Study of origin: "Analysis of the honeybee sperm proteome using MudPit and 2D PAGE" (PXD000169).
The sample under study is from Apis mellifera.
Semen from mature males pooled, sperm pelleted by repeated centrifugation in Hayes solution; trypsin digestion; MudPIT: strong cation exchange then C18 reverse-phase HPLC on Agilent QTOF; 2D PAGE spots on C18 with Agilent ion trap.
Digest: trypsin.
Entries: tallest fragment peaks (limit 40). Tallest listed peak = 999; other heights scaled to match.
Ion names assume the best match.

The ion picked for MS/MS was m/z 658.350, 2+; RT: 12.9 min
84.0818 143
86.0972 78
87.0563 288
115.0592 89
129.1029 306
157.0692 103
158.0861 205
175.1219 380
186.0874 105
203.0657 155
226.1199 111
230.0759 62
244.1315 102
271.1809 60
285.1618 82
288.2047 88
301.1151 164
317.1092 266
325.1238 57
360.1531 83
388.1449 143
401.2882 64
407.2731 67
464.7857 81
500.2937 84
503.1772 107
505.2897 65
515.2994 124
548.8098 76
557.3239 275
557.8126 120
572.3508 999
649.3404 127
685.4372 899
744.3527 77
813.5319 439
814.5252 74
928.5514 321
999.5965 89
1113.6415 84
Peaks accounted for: 84.0818: immonium K-NH3; 86.0972: immonium L/I; 87.0563: immonium N; 175.1219: y1; 186.0874: int NA; 203.0657: b2; 230.0759: int DN; 244.1315: int DK; 271.1809: y2-NH3; 288.2047: y2; 301.1151: int DNA; 317.1092: b3; 360.1531: a4; 388.1449: b4; 401.2882: y3; 407.2731: y7 2+; 464.7857: y8 2+; 500.2937: y9 2+; 503.1772: b5; 548.8098: y10-NH3 2+; 557.3239: y10 2+; 572.3508: y5; 649.3404: p-H2O 2+; 685.4372: y6; 744.3527: b7; 813.5319: y7; 814.5252: y7 isotope; 928.5514: y8; 999.5965: y9; 1113.6415: y10
Plausible peptides:
- SDNADKLGNILR, very strong, 99%
Modified residues: none | Formula: C54H94N18O20 | Calculated mass: 1314.6892 Da | Explained intensity: 83% | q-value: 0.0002 | Protein's organism: Apis mellifera | Precursor neutral mass: 1314.685 Da | Termini: one end was not made by the enzyme